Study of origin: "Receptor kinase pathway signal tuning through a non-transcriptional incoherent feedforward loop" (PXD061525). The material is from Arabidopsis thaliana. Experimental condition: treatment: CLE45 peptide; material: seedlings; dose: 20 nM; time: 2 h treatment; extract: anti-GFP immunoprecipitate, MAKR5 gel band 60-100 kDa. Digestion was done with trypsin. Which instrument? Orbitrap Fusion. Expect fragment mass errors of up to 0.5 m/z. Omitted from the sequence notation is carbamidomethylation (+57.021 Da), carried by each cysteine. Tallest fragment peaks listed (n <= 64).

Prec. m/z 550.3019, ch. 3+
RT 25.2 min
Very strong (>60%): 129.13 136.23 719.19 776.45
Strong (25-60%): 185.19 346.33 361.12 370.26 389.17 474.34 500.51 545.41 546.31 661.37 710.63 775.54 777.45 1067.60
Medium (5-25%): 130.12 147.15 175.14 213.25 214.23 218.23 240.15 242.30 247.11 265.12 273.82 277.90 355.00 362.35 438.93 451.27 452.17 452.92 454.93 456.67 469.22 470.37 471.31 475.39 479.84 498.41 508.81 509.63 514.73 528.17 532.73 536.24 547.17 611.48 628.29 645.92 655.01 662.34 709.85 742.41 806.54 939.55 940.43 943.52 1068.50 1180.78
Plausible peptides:
1) VLKQIGAYDDAEKAK - 0.99
Modified residues: none | Chemical formula: C73H121N19O24 | Mass error: +0.4 ppm | Share of listed intensity explained: 53% | Bond coverage: 13 of 14 | Neutral mass: 1647.884 Da
Peak assignments: {"129.13": "y1-H2O", "136.23": "Imm-Y", "147.15": "y1", "185.19": "a2", "213.25": "b2", "218.23": "y2", "273.82": "y5 2+", "346.33": "y3", "389.17": "y7 2+", "470.37": "y8 2+", "475.39": "y4", "479.84": "y13 3+", "611.48": "a6", "645.92": "y12-H2O 2+", "655.01": "y12 2+", "661.37": "y6", "662.34": "y6 isotope", "710.63": "b7", "719.19": "y13 2+", "775.54": "y14 2+", "776.45": "y7", "777.45": "y7 isotope", "939.55": "y8", "940.43": "y8 isotope", "1067.60": "y10", "1068.50": "y10 isotope", "1180.78": "y11"}